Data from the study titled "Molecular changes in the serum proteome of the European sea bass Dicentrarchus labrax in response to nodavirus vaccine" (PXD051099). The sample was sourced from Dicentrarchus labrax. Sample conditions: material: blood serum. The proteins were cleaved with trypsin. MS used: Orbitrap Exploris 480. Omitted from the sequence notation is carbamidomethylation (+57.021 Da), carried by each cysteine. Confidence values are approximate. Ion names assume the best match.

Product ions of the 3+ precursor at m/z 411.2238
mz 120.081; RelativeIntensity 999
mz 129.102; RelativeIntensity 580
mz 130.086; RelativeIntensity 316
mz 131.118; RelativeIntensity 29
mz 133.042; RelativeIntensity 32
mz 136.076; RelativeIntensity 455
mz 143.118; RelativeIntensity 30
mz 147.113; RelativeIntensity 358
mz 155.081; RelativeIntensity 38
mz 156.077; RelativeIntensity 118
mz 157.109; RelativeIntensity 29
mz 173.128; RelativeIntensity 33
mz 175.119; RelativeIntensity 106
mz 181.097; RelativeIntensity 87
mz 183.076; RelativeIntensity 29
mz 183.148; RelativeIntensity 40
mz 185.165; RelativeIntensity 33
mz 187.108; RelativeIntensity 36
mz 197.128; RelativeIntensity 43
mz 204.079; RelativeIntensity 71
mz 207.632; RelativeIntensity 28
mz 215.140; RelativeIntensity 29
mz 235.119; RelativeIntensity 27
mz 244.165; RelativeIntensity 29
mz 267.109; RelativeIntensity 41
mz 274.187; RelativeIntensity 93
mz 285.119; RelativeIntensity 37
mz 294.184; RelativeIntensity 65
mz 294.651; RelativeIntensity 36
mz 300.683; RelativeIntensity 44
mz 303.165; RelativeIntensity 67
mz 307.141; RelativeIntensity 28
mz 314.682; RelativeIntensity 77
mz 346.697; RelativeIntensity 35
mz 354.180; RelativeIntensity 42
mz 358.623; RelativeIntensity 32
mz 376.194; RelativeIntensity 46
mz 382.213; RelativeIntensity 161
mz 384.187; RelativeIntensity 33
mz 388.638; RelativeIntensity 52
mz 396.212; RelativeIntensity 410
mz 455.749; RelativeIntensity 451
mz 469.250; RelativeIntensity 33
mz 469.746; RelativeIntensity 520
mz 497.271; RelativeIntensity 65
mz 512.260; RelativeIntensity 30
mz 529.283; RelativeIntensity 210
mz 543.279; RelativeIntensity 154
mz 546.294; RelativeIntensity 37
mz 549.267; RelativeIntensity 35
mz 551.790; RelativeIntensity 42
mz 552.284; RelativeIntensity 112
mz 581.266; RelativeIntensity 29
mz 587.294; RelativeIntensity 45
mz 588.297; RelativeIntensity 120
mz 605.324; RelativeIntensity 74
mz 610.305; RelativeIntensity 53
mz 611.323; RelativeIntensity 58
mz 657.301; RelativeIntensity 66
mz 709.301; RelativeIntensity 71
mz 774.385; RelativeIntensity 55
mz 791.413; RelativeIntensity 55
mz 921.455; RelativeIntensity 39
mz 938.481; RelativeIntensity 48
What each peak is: {"y(1) +K": 147.113, "y(2) +F": 294.184, "b(2)(2+) +RR": 157.109, "b(4) +ES": 529.283, "b(5)(2+) +V": 314.682, "b(6) +Y": 791.413, "b(6)(2+)": 396.212, "b(7) +F": 938.481, "b(7)(2+)": 469.746, "b(8)(2+) +F": 543.279, "y(1)-H2O": 129.102, "y(1)-NH3": 130.086, "y(4)-NH3": 587.294, "b(4)-NH3": 512.260, "b(5)-NH3": 611.323, "b(6)-NH3": 774.385, "b(7)-NH3": 921.455, "internal SV": 187.108, "Imm-F": 120.081, "Imm-Y": 136.076}
ID: RRESVYFFK
Probability: 99%
Not ruled out: -
PTMs: none | Molecular formula: C58H86N16O14 | Precursor mass error: -1.1 ppm | Bond coverage: 6 of 8 | Protein: Proteoglycan 4b (prg4b, A0A8C4IS11) | Location: 613-621 | Species: Dicentrarchus labrax